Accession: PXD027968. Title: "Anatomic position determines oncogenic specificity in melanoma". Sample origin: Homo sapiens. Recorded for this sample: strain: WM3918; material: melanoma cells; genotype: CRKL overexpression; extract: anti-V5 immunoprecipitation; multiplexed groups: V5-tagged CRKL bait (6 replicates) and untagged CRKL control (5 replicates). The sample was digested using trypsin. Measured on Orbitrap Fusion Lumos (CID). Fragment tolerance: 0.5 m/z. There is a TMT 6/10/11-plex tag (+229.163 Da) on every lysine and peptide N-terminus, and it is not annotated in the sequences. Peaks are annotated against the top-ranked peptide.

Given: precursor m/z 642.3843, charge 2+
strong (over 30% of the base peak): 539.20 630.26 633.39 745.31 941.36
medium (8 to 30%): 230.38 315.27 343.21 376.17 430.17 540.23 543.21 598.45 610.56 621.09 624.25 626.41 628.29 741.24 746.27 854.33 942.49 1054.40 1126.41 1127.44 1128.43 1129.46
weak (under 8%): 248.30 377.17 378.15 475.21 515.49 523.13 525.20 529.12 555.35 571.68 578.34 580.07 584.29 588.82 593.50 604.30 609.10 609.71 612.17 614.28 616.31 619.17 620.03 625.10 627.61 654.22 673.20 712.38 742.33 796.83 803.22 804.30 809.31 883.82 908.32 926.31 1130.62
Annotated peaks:
- y2, 539.20
- b5, 745.31
- parent-H2O^2, 633.39
- y6, 941.36
- b4, 630.26
- y4, 741.24
- y1, 376.17
- b5 13C, 746.27
- b1, 343.21
- y2 13C, 540.23
- b3, 543.21
- b2, 430.17
- a1, 315.27
- y6 13C, 942.49
- y5, 854.33
- y4 13C, 742.33
- b4-H2O, 612.17
- y3, 654.22
- b6, 908.32
- b3-H2O, 525.20
Peptide matches: {"ISLSDYK": "high"}
Mods: only the fixed ones; Monoisotopic mass: 1282.7538 Da; Precursor mass error: +0.2 ppm; Matched intensity: 57%; Backbone bonds with an ion: 6 of 6; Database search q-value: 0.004; From protein: Peroxiredoxin-1 (PRDX1, Q06830); Organism: Homo sapiens; Observed mass: 1282.754 Da; Termini: one end was not made by the enzyme